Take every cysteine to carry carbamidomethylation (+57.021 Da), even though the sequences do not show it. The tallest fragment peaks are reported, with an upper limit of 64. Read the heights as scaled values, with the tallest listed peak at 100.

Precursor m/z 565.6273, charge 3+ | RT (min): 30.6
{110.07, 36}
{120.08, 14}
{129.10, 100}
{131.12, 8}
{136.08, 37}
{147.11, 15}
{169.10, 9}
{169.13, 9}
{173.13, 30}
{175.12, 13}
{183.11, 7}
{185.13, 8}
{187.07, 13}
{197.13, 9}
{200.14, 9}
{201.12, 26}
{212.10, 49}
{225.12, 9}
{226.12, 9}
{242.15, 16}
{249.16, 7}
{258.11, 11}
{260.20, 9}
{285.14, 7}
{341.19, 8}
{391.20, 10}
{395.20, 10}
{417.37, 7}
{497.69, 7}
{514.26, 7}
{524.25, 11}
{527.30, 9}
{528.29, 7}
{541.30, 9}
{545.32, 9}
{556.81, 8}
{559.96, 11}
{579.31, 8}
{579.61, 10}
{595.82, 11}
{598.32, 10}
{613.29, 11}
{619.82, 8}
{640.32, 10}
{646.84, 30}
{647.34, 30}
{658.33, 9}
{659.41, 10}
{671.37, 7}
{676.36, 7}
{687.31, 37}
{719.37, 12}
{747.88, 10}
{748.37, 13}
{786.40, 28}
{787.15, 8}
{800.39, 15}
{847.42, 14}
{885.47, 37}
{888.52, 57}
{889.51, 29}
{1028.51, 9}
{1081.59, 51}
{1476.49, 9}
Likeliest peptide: ISSNPNPVVQMSVGHK with an M+1 precursor
Posterior probability: 60%
Next best: ISSN(+0.98)PNPVVQMSVGHK - 25%
Source protein: Extended synaptotagmin-2 (ESYT2, A0FGR8) | Species: Homo sapiens
Ions assigned, assuming the first:
ion	m/z
y1+ +K	147.11
y3+ +GH	341.19
y5+ +SV	527.30
y6+ +M	658.33
y7+ +Q	786.40
y8+ +V	885.47
y10+ +PV	1081.59
y10++	541.30
y11++ +N	598.32
y12++ +P	646.84
b2+ +IS	201.12
b6+	613.29
y1-H2O+	129.10
y6-H2O+	640.32
b2-H2O+	183.11
a2+	173.13
Imm-H	110.07

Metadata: Sample: Homo sapiens. Protease used: trypsin. Frag. method: HCD.